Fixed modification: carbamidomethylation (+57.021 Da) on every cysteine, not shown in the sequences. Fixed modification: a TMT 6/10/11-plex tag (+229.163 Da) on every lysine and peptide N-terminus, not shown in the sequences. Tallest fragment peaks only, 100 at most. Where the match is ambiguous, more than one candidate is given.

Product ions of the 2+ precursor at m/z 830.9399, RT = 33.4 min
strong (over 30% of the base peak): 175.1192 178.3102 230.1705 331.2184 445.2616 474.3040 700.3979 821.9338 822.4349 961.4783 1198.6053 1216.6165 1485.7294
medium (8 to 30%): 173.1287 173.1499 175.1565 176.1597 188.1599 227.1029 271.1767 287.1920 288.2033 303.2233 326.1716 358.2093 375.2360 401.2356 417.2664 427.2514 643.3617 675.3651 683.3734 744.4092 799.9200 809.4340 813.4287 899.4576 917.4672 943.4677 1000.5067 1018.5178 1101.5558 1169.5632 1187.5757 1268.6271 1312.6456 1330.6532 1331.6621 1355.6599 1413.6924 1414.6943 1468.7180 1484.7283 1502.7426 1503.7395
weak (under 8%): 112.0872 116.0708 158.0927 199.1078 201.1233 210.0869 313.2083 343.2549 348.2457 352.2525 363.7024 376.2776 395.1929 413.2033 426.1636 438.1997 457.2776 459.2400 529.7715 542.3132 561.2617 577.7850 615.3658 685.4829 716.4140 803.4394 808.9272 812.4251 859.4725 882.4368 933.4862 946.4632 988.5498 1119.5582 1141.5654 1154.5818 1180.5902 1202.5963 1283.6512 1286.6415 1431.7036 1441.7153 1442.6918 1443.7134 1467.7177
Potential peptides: no peptide assigned

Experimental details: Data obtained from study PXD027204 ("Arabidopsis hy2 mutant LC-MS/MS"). Species of origin: Arabidopsis thaliana. Experimental condition: strain: Col-4; material: seedlings; genotype: wild type; medium: half-strength Murashige and Skoog, 1% sucrose, agar; fraction: 5. Digestion protease: trypsin. The fragmentation method was HCD, and the measurements were made on Orbitrap Fusion Lumos.